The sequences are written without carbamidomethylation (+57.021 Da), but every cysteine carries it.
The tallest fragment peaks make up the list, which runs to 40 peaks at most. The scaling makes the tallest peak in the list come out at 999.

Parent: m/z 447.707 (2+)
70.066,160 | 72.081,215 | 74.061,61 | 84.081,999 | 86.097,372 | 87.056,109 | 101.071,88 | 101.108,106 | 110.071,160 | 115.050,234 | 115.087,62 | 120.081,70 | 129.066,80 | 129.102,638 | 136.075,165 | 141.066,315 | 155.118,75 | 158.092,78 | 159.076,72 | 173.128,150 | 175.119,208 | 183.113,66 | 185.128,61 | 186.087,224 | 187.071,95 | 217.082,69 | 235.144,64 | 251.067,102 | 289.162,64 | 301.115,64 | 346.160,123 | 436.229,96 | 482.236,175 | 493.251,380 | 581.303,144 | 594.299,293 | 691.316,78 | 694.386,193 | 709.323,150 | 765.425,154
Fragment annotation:
- 175.119: y1 +R
- 289.162: y2 +N
- 436.229: y3 +F
- 493.251: y4 +G
- 594.299: y5 +T
- 709.323: y6 +D
- 115.050: b2 +GG
- 186.087: b3 +A
- 301.115: b4 +D
- 691.316: y6-H2O
- 346.160: y6-H2O 2+
- 87.056: a2
- 158.092: a3
- 74.061: Imm-T
- 120.081: Imm-F
Interpretation: GGADTGFNR - very strong, 99%
Chemical formula: C36H55N13O14
Monoisotopic mass: 893.3991 Da
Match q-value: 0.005
Precursor neutral mass: 893.399 Da
Stretches of unproven order: none

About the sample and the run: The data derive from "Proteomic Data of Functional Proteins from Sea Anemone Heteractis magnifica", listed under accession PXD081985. Sample details: organism: Heteractis magnifica; material: tentacle tissue. Protease used: trypsin. Tandem mass spectra were obtained on Q Exactive by means of HCD fragmentation.